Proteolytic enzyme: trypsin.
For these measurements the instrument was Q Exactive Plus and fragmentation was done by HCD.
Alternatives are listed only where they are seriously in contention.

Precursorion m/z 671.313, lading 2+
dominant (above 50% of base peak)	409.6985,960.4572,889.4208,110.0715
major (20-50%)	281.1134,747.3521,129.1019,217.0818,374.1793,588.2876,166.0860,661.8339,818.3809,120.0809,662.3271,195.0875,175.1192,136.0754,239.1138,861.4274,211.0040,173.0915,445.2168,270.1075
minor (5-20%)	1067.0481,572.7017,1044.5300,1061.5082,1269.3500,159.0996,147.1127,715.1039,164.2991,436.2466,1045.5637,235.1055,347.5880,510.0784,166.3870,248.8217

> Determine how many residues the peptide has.
It has 12 residues.

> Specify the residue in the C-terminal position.
Phenylalanine (F)

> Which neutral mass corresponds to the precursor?
The value is 1340.611 Da, the product of (m/z − 1.00728) and 2.

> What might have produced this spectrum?
  RAQYNNAAATDF - 0.99

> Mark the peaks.
immonium F = 120.0809, immonium Y = 136.0754, y1 = 166.0860, int AT = 173.0915, int TD = 217.0818, y2 = 281.1134, b6^2+ = 374.1793, b7^2+ = 409.6985, b8^2+ = 445.2168, b6 = 747.3521, b7 = 818.3809, a8 = 861.4274, b8 = 889.4208, b9 = 960.4572, b10 = 1061.5082

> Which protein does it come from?
Uncharacterized protein (AXG93_200s1010, A0A176WDB4), residues 288 to 299; it is shared, with other genes numbering 1.

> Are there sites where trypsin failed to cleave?
Yes: after R1 (1 in all).

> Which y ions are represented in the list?
y1 and y2.

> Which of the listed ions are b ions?
b6, b7, b8, b9 and b10.